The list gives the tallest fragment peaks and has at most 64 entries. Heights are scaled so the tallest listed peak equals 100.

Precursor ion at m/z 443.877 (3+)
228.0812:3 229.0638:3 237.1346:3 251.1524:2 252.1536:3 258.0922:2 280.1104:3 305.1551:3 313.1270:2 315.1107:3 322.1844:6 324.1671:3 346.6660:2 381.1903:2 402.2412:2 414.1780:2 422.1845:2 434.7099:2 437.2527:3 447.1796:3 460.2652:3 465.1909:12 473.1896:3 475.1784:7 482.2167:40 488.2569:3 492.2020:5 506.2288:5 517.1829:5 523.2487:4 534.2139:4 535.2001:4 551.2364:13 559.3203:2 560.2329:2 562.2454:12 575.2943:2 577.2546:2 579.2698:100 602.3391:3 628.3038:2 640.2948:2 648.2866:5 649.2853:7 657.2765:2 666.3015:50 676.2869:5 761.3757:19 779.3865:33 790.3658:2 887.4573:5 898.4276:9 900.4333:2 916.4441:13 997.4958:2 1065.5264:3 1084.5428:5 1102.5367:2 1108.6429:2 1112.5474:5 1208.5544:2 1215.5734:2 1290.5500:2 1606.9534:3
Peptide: NMS[Dehydrated]VHLSPC[Carbamidomethyl]FR (leaning)
Observed mass: 1328.609 Da
Annotation:
228.0812 3 b2-H2O
229.0638 3 b2-NH3
237.1346 3 internal VH
251.1524 2 unknown
252.1536 3 unknown
258.0922 2 internal PC[Carbamidomethyl]
280.1104 3 unknown
305.1551 3 unknown
313.1270 2 unknown
315.1107 3 b3
322.1844 6 y2
324.1671 3 unknown
346.6660 2 unknown
381.1903 2 y6-H2O^2
402.2412 2 unknown
414.1780 2 b4
422.1845 2 unknown
434.7099 2 unknown
437.2527 3 internal VHLS
447.1796 3 unknown
460.2652 3 unknown
465.1909 12 y3-NH3
473.1896 3 unknown
475.1784 7 unknown
482.2167 40 y3
488.2569 3 unknown
492.2020 5 unknown
506.2288 5 unknown
517.1829 5 unknown
523.2487 4 unknown
534.2139 4 b5-NH3
535.2001 4 unknown
551.2364 13 b5
559.3203 2 unknown
560.2329 2 unknown
562.2454 12 y4-NH3
575.2943 2 unknown
577.2546 2 unknown
579.2698 100 y4
602.3391 3 unknown
628.3038 2 unknown
640.2948 2 unknown
648.2866 5 y5-H2O
649.2853 7 unknown
657.2765 2 unknown
666.3015 50 y5
676.2869 5 unknown
761.3757 19 y6-H2O
779.3865 33 y6
790.3658 2 unknown
887.4573 5 unknown
898.4276 9 y7-H2O
900.4333 2 unknown
916.4441 13 y7
997.4958 2 y8-H2O
1065.5264 3 unknown
1084.5428 5 y9
1102.5367 2 unknown
1108.6429 2 unknown
1112.5474 5 unknown
1208.5544 2 unknown
1215.5734 2 y10
1290.5500 2 unknown
1606.9534 3 unknown

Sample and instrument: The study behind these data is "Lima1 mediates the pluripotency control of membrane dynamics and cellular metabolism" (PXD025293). Sample species: Mus musculus. Conditions of this sample: treatment: proximity-dependent biotinylation of Lima1 interactors; extract: anti-biotin antibody enrichment of biotinylated peptides. The proteins were cleaved with trypsin. Instrument = timsTOF Pro. Processing: isotope clusters collapsed and converted to charge 1; other peaks left as measured.